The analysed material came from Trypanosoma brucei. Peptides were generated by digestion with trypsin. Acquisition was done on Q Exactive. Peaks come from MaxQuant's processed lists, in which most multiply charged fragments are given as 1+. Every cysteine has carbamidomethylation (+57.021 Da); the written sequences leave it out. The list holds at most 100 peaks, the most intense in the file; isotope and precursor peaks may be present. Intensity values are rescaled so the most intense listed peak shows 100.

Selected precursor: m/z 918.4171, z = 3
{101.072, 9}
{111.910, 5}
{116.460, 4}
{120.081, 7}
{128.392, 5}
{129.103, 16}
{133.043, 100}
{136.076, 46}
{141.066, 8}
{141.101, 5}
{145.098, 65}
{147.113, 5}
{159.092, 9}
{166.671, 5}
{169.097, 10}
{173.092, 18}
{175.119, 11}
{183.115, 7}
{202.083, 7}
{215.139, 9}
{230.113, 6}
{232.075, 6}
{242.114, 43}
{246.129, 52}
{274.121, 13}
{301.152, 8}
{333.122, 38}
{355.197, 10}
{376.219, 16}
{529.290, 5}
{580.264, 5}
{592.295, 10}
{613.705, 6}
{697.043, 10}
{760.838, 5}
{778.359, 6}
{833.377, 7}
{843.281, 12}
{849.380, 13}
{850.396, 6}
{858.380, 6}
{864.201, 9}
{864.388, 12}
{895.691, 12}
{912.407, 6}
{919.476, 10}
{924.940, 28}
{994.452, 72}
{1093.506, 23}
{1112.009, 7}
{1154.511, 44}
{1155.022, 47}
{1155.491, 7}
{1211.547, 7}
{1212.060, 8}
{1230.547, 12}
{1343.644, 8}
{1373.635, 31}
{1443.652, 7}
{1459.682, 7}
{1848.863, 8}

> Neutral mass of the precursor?
Mass (neutral) 2752.229 Da, computed as (m/z − 1.00728) × 3.

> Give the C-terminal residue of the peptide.
Residue: lysine (K).

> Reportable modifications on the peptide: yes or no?
Nope.

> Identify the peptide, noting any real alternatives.
TACLSNEEYVQDLHVSEWSETQK
Probability correct: 0.99

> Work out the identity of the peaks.
101.072 immonium Q, 129.103 y1-H2O, 133.043 immonium C(cam), 136.076 immonium Y, 145.098 a2, 147.113 y1, 159.092 immonium W, 173.092 b2, 202.083 internal-SN, 230.113 internal-TQ, 232.075 internal-AC, 246.129 internal-CL-CO, 274.121 internal-CL, 333.122 b3, 376.219 y3, 592.295 y5, 778.359 y6, 912.407 precursor-H2O+++, 924.940 y15++, 994.452 y8, 1093.506 y9, 1154.511 y19++, 1155.022 y19++ isotope, 1343.644 y11, 1848.863 y15

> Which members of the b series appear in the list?
b2 and b3.

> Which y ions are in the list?
y1, y3, y5, y6, y8, y9, y11, y15 and y19.

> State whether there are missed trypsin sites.
No missed cleavages.